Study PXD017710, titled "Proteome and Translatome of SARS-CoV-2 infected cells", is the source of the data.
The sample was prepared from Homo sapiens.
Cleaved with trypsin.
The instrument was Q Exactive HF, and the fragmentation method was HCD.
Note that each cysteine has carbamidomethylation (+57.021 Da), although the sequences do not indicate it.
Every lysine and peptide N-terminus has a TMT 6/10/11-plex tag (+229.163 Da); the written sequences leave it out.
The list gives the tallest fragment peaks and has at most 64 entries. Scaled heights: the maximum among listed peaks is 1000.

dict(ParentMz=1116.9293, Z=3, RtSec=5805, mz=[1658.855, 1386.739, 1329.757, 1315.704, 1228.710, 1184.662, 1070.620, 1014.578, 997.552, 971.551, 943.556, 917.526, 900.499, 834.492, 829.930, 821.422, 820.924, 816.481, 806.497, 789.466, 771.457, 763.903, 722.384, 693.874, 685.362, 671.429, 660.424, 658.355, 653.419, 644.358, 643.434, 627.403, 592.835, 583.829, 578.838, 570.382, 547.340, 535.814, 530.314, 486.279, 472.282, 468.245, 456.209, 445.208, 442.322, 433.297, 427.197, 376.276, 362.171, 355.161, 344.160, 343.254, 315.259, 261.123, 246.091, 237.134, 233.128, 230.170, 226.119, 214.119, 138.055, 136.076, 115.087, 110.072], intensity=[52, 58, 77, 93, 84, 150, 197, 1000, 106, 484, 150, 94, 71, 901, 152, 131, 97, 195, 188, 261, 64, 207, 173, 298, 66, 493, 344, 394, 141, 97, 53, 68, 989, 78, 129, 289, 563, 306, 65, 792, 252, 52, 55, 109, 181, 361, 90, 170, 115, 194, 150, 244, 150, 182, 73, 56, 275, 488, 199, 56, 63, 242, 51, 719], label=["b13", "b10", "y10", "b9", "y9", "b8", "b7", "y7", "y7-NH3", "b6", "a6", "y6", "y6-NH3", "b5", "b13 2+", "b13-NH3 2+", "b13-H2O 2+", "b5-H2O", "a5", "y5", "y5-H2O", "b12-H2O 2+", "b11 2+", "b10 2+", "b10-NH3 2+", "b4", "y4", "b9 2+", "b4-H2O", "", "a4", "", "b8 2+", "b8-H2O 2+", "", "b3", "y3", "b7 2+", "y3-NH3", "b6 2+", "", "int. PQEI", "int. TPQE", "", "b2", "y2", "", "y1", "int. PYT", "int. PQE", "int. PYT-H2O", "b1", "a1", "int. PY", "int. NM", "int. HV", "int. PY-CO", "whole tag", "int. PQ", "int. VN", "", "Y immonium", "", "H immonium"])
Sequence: IVQTYHVNMAGTNPYTTITPQEINGK
Reliability: 99%
Lower-ranked matches: none
Formula: C143[13C]8H240N36[15N]2O45S; Monoisotopic mass: 3347.7590 Da; Explained intensity: 94%; Bonds covered: 21 of 25; Protein: Alpha-actinin-1 (ACTN1, P12814); Position in protein: 578-603; Observed mass: 3347.766 Da